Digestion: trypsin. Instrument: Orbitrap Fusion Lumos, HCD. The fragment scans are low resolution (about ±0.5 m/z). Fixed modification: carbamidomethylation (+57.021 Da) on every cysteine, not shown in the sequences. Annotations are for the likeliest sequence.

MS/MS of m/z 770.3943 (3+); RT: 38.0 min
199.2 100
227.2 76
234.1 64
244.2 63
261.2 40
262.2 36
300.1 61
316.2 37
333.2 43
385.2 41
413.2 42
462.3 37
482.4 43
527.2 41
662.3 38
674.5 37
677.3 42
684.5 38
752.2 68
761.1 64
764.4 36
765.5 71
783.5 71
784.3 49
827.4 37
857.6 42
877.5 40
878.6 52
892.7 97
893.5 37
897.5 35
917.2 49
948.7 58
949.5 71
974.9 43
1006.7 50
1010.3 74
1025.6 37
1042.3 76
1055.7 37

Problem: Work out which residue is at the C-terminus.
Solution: Lysine, written K.

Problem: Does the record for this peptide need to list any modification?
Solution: Yes, the peptide carries oxidation on M7.

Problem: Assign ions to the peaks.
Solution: 199.2 is a2; 227.2 is b2; 234.1 is y2; 333.2 is y3; 413.2 is b4; 462.3 is y4; 674.5 is y6; 761.1 is b14^2; 764.4 is p-18^3; 783.5 is y14^2; 892.7 is y16^2; 1006.7 is y18^2; 1042.3 is y19^2

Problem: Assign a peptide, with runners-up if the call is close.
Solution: ILADLAM(+15.99)NDSNAFKDLVEVSK (99%)

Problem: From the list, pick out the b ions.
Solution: b2, b4 and b14.

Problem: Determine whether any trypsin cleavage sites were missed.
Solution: The missed-cleavage count is 1, with no cut after K14.